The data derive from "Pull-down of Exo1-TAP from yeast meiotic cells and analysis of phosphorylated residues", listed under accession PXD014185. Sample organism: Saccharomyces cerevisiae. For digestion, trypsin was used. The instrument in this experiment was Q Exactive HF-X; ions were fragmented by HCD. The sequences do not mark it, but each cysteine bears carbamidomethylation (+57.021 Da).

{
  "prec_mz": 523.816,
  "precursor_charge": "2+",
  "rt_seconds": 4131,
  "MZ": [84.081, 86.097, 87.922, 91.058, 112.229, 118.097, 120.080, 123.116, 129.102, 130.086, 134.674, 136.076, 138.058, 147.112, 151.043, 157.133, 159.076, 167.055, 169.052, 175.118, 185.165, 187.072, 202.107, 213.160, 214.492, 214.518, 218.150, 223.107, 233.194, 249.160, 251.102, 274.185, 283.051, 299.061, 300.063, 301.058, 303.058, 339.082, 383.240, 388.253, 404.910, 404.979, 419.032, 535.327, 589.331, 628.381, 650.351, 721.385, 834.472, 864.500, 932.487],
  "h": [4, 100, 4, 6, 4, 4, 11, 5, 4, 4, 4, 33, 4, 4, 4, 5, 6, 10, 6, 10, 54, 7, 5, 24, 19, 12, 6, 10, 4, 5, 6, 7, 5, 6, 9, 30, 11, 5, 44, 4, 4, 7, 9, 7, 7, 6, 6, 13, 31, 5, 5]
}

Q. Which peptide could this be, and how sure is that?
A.
1. IVLADFGIAK	probable, 95%

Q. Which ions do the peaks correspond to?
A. 147.112 is y1 | 218.150 is y2 | 388.253 is y4 | 535.327 is y5 | 650.351 is y6 | 721.385 is y7 | 834.472 is y8 | 213.160 is b2 | 129.102 is y1-H2O | 130.086 is y1-NH3 | 185.165 is a2 | 159.076 is int(AD-CO) | 187.072 is int(AD) | 84.081 is imm(K-NH3) | 86.097 is imm(L/I) | 120.080 is imm(F)